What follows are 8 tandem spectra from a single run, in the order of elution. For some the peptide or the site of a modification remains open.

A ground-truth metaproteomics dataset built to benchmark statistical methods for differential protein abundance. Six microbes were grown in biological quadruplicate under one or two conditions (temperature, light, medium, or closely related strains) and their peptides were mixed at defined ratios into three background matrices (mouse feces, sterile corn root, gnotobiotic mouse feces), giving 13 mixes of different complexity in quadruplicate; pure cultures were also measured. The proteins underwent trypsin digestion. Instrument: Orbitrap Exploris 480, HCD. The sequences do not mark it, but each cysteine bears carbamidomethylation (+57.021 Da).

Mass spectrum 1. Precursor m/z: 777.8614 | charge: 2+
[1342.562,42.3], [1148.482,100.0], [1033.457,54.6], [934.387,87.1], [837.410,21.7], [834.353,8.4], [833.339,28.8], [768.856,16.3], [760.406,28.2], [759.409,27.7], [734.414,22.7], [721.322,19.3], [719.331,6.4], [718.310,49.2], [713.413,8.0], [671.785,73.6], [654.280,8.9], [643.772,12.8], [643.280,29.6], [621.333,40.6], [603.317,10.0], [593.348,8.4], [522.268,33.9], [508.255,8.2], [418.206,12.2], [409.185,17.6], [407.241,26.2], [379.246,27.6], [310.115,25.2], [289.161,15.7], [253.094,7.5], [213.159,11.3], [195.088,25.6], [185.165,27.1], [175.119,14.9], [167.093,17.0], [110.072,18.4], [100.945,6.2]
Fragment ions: y1 at 175.12; y3 at 289.16; y4 at 418.21; y7 at 718.31; y8 at 833.34; y9 at 934.39; y10 at 1033.46; y11 at 1148.48; y12^2 at 643.28; y13 at 1342.56; y13^2 at 671.79; y14^2 at 721.32; b2 at 213.16; b4 at 407.24; b5 at 522.27; b6 at 621.33; b8 at 837.41; a2 at 185.17; a4 at 379.25; precursor-H2O^2 at 768.86; int GH-CO at 167.09; int GH at 195.09; int HD at 253.09; int GHD at 310.12; int VGHD at 409.19; Imm-H at 110.07
Peptide: IVGHDVTN(+0.98)GNEEGGR
Estimated confidence: 99%
Lower-ranked matches: -
Error: +0.8 ppm
Bond coverage: 11 of 14
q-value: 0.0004

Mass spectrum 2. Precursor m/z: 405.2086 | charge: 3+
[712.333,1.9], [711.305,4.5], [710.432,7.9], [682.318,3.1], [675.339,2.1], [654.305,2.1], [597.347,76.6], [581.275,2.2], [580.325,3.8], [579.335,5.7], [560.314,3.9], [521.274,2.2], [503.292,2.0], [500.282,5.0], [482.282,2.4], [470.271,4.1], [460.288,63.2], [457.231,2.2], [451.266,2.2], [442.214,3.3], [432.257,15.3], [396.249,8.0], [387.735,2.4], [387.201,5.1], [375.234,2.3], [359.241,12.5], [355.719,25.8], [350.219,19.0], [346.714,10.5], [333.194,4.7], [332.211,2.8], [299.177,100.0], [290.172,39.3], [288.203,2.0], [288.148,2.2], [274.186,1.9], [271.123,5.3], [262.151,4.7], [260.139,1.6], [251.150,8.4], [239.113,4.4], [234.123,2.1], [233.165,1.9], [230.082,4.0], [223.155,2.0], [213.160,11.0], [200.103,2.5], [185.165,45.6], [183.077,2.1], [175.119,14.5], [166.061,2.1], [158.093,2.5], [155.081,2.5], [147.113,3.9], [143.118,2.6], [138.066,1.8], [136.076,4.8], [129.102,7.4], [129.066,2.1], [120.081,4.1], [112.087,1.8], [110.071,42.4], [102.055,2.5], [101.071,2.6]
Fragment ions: y1 at 175.12; y2 at 262.15; y3 at 375.23; y4 at 432.26; y5 at 503.29; y6 at 560.31; y7 at 675.34; b2 at 288.15; b6 at 654.31; y1-NH3 at 158.09; b2-NH3 at 271.12; Imm-R-NH3 at 112.09
Peptide: MRPGPN(+0.98)GAGLSR
Estimated confidence: 90%
Lower-ranked matches: -
Error: +0.5 ppm
Bond coverage: 8 of 11
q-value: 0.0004

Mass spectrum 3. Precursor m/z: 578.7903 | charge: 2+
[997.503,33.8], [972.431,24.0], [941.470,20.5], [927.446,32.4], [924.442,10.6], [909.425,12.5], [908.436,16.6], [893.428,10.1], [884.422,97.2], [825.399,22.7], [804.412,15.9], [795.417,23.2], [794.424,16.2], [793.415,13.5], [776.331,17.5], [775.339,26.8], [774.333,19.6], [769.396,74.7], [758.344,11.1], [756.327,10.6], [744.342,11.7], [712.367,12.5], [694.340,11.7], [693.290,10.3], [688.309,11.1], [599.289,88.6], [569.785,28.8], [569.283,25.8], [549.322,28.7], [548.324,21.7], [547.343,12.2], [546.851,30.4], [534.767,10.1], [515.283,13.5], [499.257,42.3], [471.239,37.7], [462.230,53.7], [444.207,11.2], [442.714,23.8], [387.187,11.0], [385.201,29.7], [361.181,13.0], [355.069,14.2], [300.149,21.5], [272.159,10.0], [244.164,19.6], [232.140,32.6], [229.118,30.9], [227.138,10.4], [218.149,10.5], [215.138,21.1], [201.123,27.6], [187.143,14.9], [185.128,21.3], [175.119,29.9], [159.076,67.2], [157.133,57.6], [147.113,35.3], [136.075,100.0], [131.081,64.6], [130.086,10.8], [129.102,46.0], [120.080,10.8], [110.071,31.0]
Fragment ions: y1 at 175.12; y2 at 232.14; y3 at 361.18; y4 at 462.23; y5 at 599.29; y5^2 at 300.15; y6 at 712.37; y7 at 769.40; y7^2 at 385.20; y8 at 884.42; y8^2 at 442.71; y9 at 997.50; y9^2 at 499.26; b2 at 159.08; b3 at 272.16; b4 at 387.19; b5 at 444.21; b9 at 924.44; a2 at 131.08; a3 at 244.16; precursor-H2O^2 at 569.28; int AL-CO at 157.13; int AL at 185.13; int LD-CO at 201.12; int LD at 229.12; Imm-H at 110.07; precursor-H2O^2 13C at 569.79
Peptide: SALDGLHTEGR with an M+1 precursor
Estimated confidence: 99%
Lower-ranked matches: -
Bond coverage: 9 of 10
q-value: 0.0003

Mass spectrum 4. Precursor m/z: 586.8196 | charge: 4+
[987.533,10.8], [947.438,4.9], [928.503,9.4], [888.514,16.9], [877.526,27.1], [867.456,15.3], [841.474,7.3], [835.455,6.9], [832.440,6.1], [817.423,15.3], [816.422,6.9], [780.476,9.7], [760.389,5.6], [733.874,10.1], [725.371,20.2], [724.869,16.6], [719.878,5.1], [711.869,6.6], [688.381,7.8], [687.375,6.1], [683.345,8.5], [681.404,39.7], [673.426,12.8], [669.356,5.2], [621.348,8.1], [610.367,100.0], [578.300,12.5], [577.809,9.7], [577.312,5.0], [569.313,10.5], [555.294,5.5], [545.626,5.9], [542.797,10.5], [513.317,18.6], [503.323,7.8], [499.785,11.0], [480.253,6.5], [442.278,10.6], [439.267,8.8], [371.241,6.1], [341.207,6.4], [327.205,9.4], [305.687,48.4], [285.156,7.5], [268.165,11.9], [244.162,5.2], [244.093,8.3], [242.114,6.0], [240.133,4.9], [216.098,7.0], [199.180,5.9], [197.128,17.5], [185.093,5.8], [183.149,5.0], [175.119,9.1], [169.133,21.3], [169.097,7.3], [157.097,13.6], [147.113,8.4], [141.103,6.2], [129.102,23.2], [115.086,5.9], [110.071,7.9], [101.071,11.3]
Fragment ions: y1 at 175.12; y3 at 371.24; y4 at 442.28; y5 at 513.32; y6 at 610.37; y6^2 at 305.69; y7 at 681.40; y7^2 at 341.21; y8 at 780.48; y9 at 877.53; y9^2 at 439.27; b11^2 at 683.35; b12^2 at 733.87; b15^2 at 867.46; b12-H2O^2 at 724.87; int AP-CO at 141.10; int AP at 169.10; int PV-CO at 169.13; int PV at 197.13; int APA at 240.13; int PVA at 268.17; b12-H2O^2 13C at 725.37
Peptide: RPM(+15.99)RPEDEKPITPVAPAAPVR with an M+1 precursor
Estimated confidence: 90%
Lower-ranked matches: -
Bond coverage: 9 of 20
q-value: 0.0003

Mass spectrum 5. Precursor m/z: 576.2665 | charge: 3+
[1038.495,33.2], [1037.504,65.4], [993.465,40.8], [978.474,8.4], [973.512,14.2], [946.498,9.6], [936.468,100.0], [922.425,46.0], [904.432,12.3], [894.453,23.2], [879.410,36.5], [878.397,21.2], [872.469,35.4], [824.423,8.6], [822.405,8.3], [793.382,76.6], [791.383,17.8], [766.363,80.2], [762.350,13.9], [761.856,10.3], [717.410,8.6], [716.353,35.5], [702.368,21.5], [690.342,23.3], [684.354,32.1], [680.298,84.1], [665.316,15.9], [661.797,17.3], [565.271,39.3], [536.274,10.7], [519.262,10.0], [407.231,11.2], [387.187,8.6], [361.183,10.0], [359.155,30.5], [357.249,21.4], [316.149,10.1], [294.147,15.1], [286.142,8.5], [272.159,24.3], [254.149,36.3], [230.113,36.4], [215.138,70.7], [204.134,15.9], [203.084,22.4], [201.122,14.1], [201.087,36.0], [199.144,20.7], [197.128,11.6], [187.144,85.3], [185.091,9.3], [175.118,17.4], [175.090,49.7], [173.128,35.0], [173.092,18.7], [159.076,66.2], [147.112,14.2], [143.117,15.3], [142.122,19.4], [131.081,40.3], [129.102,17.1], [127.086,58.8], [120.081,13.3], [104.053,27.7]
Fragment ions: y1 at 147.11; y2 at 204.13; y7 at 690.34; y8 at 791.38; y9 at 922.43; y13^2 at 661.80; y15^2 at 761.86; b2 at 203.08; y1-H2O at 129.10; y8-H2O^2 at 387.19; a2 at 175.09; Imm-M at 104.05
Peptide: AMTVDAVDMTGADKDGK with an M+2 precursor
Estimated confidence: 90%
Lower-ranked matches: -
Bond coverage: 7 of 16
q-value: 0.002

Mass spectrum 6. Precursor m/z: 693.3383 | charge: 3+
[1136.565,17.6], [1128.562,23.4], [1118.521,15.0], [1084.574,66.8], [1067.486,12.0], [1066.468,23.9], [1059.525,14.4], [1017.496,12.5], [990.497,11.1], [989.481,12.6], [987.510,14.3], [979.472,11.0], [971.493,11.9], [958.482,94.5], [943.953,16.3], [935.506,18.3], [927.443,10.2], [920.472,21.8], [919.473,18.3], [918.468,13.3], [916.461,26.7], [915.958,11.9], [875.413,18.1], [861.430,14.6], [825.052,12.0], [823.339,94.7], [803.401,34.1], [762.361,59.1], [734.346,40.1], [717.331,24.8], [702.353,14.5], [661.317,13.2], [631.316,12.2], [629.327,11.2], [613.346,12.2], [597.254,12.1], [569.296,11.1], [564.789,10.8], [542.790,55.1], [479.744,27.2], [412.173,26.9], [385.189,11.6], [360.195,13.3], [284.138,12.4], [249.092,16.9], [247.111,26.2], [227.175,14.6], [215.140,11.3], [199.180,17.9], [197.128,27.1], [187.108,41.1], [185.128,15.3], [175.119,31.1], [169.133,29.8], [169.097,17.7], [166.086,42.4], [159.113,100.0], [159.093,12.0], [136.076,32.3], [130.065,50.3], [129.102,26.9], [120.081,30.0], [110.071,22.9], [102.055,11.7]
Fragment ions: y6 at 661.32; y7 at 762.36; y8 at 861.43; y9 at 958.48; y9^2 at 479.74; y10 at 1059.53; b6 at 734.35; b9 at 1118.52; y1-H2O at 129.10; int PWT at 385.19; Imm-Y at 136.08; Imm-W at 159.09
Peptide: DKNYNVPWTPVTADNVDK with an M+2 precursor
Estimated confidence: 90%
Lower-ranked matches: -
Bond coverage: 6 of 17
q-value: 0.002

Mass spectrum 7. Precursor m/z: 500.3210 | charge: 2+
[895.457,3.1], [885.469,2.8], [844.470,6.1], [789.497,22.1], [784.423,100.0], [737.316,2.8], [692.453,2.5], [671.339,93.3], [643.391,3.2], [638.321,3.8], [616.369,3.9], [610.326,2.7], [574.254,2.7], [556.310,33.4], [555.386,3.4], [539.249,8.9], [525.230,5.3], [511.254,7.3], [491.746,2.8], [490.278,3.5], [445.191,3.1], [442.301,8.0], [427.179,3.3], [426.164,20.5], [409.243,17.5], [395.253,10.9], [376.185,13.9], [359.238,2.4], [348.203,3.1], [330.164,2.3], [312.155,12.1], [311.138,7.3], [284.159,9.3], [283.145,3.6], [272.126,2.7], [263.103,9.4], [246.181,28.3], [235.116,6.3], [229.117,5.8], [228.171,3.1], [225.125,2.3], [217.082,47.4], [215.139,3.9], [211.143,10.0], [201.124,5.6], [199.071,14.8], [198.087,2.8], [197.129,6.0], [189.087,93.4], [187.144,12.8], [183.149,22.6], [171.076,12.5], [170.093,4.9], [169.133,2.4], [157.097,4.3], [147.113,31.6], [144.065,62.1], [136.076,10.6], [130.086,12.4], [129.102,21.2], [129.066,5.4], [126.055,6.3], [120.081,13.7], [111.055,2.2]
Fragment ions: y1 at 147.11; y2 at 246.18; y4 at 442.30; y5 at 555.39; y7 at 789.50; y7^2 at 395.25; b2 at 211.14; y1-H2O at 129.10; y1-NH3 at 130.09; y2-H2O at 228.17; a2 at 183.15
Peptide: PLPHLPVVK
Estimated confidence: 99%
Lower-ranked matches: -
Error: -0.2 ppm
Bond coverage: 5 of 8
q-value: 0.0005

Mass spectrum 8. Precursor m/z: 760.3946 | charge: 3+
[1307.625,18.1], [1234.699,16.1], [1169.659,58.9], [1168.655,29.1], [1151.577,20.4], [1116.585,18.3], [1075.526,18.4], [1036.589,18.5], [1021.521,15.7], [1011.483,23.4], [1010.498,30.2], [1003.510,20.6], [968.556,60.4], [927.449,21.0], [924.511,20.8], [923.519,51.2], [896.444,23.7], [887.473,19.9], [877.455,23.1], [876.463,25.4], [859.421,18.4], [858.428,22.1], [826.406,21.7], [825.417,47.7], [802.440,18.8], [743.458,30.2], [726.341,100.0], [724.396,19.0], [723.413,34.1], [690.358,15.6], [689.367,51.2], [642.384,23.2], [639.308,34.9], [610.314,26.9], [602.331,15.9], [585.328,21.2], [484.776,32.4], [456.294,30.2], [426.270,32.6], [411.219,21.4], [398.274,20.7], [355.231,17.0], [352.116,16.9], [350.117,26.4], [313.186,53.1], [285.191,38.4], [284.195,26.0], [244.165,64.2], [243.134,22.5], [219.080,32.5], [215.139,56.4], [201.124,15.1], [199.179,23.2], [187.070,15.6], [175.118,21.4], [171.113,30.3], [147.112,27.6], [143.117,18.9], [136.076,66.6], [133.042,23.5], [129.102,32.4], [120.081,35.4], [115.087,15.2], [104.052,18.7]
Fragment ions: y1 at 147.11; y7 at 639.31; y8 at 726.34; y10 at 896.44; b4 at 313.19; b5 at 426.27; b9 at 858.43; y1-H2O at 129.10; a2 at 115.09; a4 at 285.19; a5 at 398.27; int GIL at 284.20; int AGIL at 355.23; Imm-Y at 136.08
Peptide: AAGILPDGYPVTINAVSGYTGGGK with an M+1 precursor
Estimated confidence: 40%
Lower-ranked matches: AAGILPDGYPITVNAVSGYTGGGK with an M+1 precursor (prob. 35%); AAGILPDGYPITVN(+0.98)AVSGYTGGGK (prob. 15%)